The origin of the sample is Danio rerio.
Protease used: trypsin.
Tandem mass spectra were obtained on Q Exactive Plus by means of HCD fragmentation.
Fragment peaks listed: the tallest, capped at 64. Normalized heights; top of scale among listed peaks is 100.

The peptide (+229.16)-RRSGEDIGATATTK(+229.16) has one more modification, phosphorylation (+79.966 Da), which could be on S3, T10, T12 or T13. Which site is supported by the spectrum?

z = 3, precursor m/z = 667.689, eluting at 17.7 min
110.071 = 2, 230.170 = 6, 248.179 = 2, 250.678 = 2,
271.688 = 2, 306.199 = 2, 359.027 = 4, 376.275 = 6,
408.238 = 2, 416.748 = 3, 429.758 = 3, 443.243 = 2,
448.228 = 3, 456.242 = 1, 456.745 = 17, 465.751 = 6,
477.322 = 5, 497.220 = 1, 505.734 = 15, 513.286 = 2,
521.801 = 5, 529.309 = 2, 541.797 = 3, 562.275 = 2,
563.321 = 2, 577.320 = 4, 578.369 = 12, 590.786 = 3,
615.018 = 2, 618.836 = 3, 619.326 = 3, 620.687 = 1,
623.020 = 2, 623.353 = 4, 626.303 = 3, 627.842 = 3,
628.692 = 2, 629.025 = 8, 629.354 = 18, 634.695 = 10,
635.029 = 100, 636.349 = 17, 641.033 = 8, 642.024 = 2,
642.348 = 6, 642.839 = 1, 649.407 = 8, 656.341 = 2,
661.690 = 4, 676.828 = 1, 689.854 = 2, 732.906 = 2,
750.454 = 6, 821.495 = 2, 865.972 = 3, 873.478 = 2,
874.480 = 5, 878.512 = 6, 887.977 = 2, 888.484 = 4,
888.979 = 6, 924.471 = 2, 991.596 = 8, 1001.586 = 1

When tested against b6++ at 505.734, y5 at 750.454 and y8 at 991.596, the placement at S3 holds and the placement at T10 does not. Compatible with b6++ at 505.734, y3 at 578.369 and y4 at 649.407: S3. Not compatible: T12. The modification must be on S3, not on T13, to fit b6++ at 505.734, y3 at 578.369 and y4 at 649.407. The modification is placed on S3, which gives (+229.16)-RRS(+79.97)GEDIGATATTK(+229.16).

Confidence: very high, 99%
Identified fragments: 230.170 = cleaved tag, 271.688 = b2++, 306.199 = b3-H3PO4++, 376.275 = y1, 456.745 = b6-H3PO4++, 477.322 = y2, 497.220 = b6-NH3++, 505.734 = b6++, 513.286 = b7-H3PO4++, 541.797 = b8-H3PO4++, 562.275 = b7++, 577.320 = b9-H3PO4++, 578.369 = y3, 590.786 = b8++, 626.303 = b9++, 627.842 = b10-H3PO4++, 635.029 = prec-H3PO4+++, 649.407 = y4, 661.690 = prec-H2O+++, 676.828 = b10++, 750.454 = y5, 821.495 = y6, 878.512 = y7, 991.596 = y8